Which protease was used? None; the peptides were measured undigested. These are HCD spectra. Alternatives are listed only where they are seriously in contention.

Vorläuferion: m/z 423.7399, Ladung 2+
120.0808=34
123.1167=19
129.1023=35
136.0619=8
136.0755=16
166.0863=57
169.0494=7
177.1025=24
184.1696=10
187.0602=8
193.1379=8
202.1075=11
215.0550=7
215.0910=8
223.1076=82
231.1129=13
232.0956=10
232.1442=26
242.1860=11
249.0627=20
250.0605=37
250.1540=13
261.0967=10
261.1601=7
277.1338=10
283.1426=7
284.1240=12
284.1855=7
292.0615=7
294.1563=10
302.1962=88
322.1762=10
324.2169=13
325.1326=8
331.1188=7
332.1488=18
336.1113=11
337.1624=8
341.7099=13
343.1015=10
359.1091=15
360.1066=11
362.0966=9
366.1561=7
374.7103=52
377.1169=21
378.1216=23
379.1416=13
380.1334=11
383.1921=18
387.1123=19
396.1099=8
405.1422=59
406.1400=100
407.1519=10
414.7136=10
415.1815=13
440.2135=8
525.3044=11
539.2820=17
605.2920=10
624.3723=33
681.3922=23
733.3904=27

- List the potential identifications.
  IKDPAVGF
P(correct): 99%

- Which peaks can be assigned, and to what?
  120.0808 = imm F | 166.0863 = y1 | 223.1076 = y2 | 242.1860 = b2 | 284.1240 = DPA internal | 322.1762 = y3 | 383.1921 = DPAV internal | 525.3044 = b5 | 605.2920 = y6 | 624.3723 = b6 | 681.3922 = b7 | 733.3904 = y7

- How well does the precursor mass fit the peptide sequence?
  Since the calculated m/z is 423.7396, the error works out to +0.6 ppm.